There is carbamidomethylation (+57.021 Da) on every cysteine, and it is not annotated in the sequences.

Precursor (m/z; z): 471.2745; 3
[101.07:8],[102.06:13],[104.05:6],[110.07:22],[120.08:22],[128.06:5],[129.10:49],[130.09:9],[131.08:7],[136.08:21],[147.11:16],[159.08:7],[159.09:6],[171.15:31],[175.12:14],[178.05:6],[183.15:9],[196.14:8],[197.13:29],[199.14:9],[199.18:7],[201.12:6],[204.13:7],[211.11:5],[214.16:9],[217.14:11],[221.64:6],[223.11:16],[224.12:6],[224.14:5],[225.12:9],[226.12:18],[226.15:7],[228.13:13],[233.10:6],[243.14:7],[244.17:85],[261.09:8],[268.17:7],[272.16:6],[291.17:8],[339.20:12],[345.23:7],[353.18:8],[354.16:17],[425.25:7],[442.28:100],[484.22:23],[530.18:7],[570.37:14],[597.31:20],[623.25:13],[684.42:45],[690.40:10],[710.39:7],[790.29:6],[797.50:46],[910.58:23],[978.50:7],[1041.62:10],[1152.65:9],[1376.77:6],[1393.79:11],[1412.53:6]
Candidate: QLEMILNKPGLR
Confidence in the match: 0.99
Modifications: none
Calculated mass: 1410.8017 Da
Matched intensity: 47%
Cleavages seen: 8 of 11
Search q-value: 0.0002
Protein: Aldo-keto reductase family 1, member C-like (Akr1cl, Q3UXL1)
Protein positions: 171-182
Organism: Mus musculus
Peaks accounted for:
442.28 y4
797.50 y7
684.42 y6
484.22 b4-18
910.58 y8
597.31 b5-18
354.16 b3-17
570.37 y5
175.12 y1
102.06 imm E
228.13 int(LN)
1041.62 y9
1152.65 y10-18
214.16 a2
225.12 b2-17
261.09 int(EM)
353.18 b3-18
101.07 a1
226.15 int(KP)
345.23 y3
710.39 b6-18
243.14 int(NK)
425.25 y4-17
268.17 int(PGL)
104.05 imm M
221.64 y4^2
233.10 int(EM-28)
224.14 b2-18

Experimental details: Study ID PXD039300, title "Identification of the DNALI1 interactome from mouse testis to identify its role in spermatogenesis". The sample was taken from Mus musculus. Experimental condition: material: testis; genotype: wild type; treatment: anti-DNALI1 immunoprecipitation; extract: anti-DNALI1 immunoprecipitate; method: Orbitrap Fusion HCD DDA. The peptides result from digestion with trypsin. Note that fragments of known charge are reported as if singly charged.